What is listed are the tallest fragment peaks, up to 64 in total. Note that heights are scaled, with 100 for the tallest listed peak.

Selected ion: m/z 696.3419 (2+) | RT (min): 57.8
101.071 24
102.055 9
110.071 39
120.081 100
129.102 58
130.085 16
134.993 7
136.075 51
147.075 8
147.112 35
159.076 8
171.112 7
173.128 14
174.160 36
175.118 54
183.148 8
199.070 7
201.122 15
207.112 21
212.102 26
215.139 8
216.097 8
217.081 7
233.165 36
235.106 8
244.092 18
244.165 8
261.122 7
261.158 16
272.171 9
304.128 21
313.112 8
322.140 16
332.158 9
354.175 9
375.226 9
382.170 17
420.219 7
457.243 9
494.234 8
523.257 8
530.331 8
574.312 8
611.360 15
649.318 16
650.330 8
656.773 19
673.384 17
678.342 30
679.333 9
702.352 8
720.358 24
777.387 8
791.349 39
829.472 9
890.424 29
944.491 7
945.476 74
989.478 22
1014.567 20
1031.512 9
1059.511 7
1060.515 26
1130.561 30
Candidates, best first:
* GTAMSDGVVGEQIK	45%
* APYAVVGEATEER	35%
More than one peptide fits the precursor and some of the fragments.
Fragment assignments under the best match:
147.112 y1
574.312 y5
673.384 y6
829.472 y8
944.491 y9
1031.512 y10
159.076 b2
129.102 y1-18
130.085 y1-17
212.102 b3-18
101.071 imm(Q)
102.055 imm(E)

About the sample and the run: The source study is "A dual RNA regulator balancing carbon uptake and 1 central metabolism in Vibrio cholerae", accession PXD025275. Source organism: Vibrio cholerae O1 biovar El Tor str. N16961. Experimental condition: material: cell lysate immunoprecipitate; genotype: wild type with empty vector control; treatment: anti-FLAG pull-down; medium: LB; time: mid-log phase. Peptides were generated by digestion with trypsin. Data were collected with HCD fragmentation on Q Exactive Plus.